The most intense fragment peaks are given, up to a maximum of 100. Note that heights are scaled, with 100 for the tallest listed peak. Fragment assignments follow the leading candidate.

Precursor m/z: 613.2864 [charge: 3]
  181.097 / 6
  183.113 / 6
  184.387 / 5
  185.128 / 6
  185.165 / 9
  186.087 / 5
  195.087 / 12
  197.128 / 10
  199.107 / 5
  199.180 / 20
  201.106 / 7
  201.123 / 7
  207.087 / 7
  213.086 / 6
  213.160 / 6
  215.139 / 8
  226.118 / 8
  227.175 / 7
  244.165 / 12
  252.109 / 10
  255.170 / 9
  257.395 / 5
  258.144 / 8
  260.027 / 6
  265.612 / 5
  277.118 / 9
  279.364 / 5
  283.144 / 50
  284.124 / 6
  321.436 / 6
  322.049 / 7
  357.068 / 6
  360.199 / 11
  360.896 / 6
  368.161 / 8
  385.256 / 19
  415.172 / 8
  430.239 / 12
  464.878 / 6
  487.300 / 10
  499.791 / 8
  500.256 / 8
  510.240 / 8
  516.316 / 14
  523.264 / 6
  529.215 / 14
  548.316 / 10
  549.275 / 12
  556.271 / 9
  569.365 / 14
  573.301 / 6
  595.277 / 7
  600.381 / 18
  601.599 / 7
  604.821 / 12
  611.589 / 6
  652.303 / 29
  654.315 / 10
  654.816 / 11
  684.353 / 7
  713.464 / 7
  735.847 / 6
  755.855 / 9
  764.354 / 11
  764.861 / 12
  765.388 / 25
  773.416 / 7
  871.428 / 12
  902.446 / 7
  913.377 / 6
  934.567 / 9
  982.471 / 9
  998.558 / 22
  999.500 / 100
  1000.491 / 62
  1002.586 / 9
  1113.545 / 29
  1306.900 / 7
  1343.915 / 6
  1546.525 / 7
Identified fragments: 360.199 -> y3, 652.303 -> y5, 765.388 -> y6, 902.446 -> y7, 999.500 -> y8, 500.256 -> y8²⁺, 1113.545 -> y9, 654.315 -> y11²⁺, 735.847 -> y12²⁺, 764.354 -> y13²⁺, 368.161 -> b3, 982.471 -> y8-NH3, 283.144 -> a2, 415.172 -> GYGH internal, 654.816 -> y11²⁺ M+1, 764.861 -> y13²⁺ M+1
Best hit: FYGYGHNPHLYEGQR
ID confidence: firm
Not ruled out: n/a
Modifications: none | Chemical formula: C85H112N24O23 | Calculated monoisotopic mass: 1836.8332 Da | Share of listed intensity explained: 35% | Backbone bonds with an ion: 9 of 14 | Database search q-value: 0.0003 | Protein: Coproporphyrinogen-III oxidase (hemN, Q8KFF5) | Organism: Chlorobaculum tepidum | Cleavage: one end was not made by the enzyme | Order taken from the database: F1-Y2, G5-H6, Y11-E12, G13-R15

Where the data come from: Organism of origin: Chlorobaculum tepidum TLS. Experimental condition: material: whole cell lysate; time: 20 hours post incubation. Digestion of the proteins employed trypsin. Fragmentation technique: HCD.